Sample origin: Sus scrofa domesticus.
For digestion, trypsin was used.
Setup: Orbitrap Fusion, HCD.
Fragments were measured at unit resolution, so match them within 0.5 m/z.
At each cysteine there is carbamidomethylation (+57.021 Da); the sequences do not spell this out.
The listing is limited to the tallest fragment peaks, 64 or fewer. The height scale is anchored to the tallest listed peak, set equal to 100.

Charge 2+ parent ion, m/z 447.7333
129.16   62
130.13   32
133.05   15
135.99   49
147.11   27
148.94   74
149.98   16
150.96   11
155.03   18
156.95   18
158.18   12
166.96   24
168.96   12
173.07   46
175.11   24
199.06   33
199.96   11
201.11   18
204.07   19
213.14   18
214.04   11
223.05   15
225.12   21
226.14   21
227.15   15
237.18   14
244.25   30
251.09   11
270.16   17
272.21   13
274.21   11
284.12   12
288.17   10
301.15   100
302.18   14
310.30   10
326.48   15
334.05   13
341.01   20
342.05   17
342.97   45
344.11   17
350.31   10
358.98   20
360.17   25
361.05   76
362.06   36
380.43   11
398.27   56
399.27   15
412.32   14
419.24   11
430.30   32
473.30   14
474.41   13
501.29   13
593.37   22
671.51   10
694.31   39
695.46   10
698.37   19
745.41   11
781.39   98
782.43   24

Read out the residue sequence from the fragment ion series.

Neutral precursor mass: 893.452 Da, from m/z 447.7333 at charge 2+.

y series, reading in from the C-terminus, initial value water plus a proton (19.018):
y1 147.11: +128.09 = K/Q
y2 244.25: +97.14 = P
y3 301.15: +56.90 = G
y4 430.30: +129.15 = E
y5 593.37: +163.07 = Y
y6 694.31: +100.94 = T
y7 781.39: +87.08 = S
Going from the last y ion to the whole peptide (MH+): 113.07 = L/I

Record: peptide ISTYEGPK, matched; mass 893.449 Da, calculated. Telling L from I or K from Q takes more than these masses.

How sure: 99%
Peaks accounted for:
mz,ion
129.16,y1-H2O
135.99,imm. Y
147.11,y1
173.07,a2
201.11,b2
244.25,y2
274.21,a3
284.12,b3-H2O or y3-NH3
301.15,y3
430.30,y4
593.37,y5
694.31,y6
695.46,y6 isotope
781.39,y7
782.43,y7 isotope